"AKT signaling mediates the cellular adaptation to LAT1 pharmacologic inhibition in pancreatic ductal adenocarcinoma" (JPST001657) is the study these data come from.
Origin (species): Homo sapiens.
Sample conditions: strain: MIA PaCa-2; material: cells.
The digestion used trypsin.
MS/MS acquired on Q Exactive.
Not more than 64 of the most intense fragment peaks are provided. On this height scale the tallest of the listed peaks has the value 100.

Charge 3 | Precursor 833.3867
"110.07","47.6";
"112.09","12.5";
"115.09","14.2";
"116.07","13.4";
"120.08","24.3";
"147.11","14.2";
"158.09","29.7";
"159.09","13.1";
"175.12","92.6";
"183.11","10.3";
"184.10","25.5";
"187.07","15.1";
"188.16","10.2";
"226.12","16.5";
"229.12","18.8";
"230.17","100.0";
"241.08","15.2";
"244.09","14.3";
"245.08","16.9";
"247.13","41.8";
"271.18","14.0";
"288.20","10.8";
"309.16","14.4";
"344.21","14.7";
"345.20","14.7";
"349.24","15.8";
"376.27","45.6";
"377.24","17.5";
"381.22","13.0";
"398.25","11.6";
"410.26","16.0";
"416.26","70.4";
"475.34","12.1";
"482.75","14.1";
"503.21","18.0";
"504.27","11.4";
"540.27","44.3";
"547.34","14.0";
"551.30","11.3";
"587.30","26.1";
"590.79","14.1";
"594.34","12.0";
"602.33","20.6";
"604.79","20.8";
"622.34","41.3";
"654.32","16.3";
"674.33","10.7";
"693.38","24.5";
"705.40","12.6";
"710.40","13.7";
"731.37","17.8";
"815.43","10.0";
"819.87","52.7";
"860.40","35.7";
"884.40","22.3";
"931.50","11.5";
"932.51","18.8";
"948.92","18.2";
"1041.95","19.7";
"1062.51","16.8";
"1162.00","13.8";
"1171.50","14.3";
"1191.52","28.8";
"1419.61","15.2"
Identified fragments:
| m/z | ion |
|---|---|
| 175.12 | y_1+ +R |
| 288.20 | y_2+ +L |
| 416.26 | y_3+ +Q |
| 602.33 | y_5+ +AD |
| 731.37 | y_6+ +E |
| 860.40 | y_7+ +E |
| 1191.52 | y_10+ +SED |
| 1419.61 | y_12+ +EV |
| 377.24 | b_1+ +[TMT6plex]-F |
| 551.30 | b_3+ +SS |
| 622.34 | b_4+ +A |
| 693.38 | b_5+ +A |
| 482.75 | b_7++ +RD |
| 540.27 | b_8++ +D |
| 604.79 | b_9++ +E |
| 654.32 | b_10++ +V |
| 819.87 | b_13++ +SED |
| 884.40 | b_14++ +E |
| 948.92 | b_15++ +E |
| 1041.95 | b_17++ +AD |
| 158.09 | y_1-NH3+ |
| 271.18 | y_2-NH3+ |
| 398.25 | y_3-H2O+ |
| 1062.51 | b_8-NH3+ |
| 349.24 | a_1+ |
| 594.34 | a_4+ |
| 187.07 | AD internal |
| 229.12 | EV internal |
| 244.09 | DQ internal |
| 245.08 | DE internal |
| 112.09 | imm. R-NH3 |
| 120.08 | imm. F |
| 230.17 | cleaved tag |
Ranked matches:
  [TMT6plex]-FSSAARDDEVSEDEEADQLR | 99%
Modifications: a TMT 6/10/11-plex tag on the N-terminus
Chemical formula: C99[13C]4H161N28[15N]O43
Precursor error: -1.0 ppm
Bonds covered: 14 of 19
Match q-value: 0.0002
Precursor neutral mass: 2497.138 Da
Residues whose order the peaks leave open: R6-D7, S11-D13, A16-D17